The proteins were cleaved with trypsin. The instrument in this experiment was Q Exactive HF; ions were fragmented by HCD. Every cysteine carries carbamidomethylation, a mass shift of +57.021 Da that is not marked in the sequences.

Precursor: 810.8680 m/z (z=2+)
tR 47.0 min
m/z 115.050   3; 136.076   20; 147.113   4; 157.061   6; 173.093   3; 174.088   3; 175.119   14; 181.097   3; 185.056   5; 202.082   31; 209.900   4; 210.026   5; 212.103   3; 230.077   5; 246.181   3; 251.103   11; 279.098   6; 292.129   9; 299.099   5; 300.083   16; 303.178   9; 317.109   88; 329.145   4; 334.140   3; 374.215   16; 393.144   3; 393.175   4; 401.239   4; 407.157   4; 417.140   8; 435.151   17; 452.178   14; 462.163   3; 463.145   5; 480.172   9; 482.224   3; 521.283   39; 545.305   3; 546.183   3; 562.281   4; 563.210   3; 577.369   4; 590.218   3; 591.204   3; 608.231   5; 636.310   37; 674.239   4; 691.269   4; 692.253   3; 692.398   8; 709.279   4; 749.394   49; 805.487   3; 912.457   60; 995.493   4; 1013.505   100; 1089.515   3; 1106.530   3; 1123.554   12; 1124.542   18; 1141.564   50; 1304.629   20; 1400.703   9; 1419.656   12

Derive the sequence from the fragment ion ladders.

The precursor at m/z 810.8680, charge 2+, has a neutral mass of 1619.721 Da.

Beginning at water plus a proton (19.018), read the y ions from the C-terminus:
y1 175.119: +156.101 = R
y2 303.178: +128.059 = Q
y3 374.215: +71.037 = A
y4 521.283: +147.068 = F
y5 636.310: +115.027 = D
y6 749.394: +113.084 = L/I
y7 912.457: +163.063 = Y
y8 1013.505: +101.048 = T
y9 1141.564: +128.059 = Q
y10 1304.629: +163.065 = Y
y11 1419.656: +115.027 = D
Between the last y ion and the whole peptide (MH+): 201.07 = maybe N + S; order not shown

Here is the b series, read from the N-terminus and starting from a proton (1.007):
b2 202.082: +201.075 = maybe N + S; order not shown
b3 317.109: +115.027 = D
b4 480.172: +163.063 = Y
b5 608.231: +128.059 = Q
b6 709.279: +101.048 = T

Partial sequence: <201.075>DYQTYLDFAQR. L stands for leucine or isoleucine, which have the same mass.

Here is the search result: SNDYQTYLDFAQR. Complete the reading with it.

201.075 Da is SN, whose residues add up to 201.075.
Whole peptide: calculated 1619.722 Da, measured 1619.721.

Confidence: 99%
Assigned peaks: 1013.505: y8, 317.109: b3, 912.457: y7, 1141.564: y9, 749.394: y6, 521.283: y4, 636.310: y5, 202.082: b2, 136.076: immonium Y, 1304.629: y10, 1124.542: y9-NH3, 300.083: b3-NH3, 374.215: y3, 175.119: y1, 452.178: a4, 1419.656: y11, 1123.554: y9-H2O, 251.103: int. DY-CO, 480.172: b4, 303.178: y2, 292.129: int. YQ, 279.098: int. DY, 608.231: b5, 185.056: b2-NH3, 299.099: b3-H2O, 230.077: int. ND, 463.145: b4-NH3, 562.281: y9-H2O^2, 709.279: b6, 691.269: b6-H2O, 995.493: y8-H2O, 407.157: int. DYQ, 393.175: int. YQT, 334.140: int. DFA, 462.163: b4-H2O, 692.253: b6-NH3, 591.204: b5-NH3, 590.218: b5-H2O, 393.144: int. NDY, 174.088: a2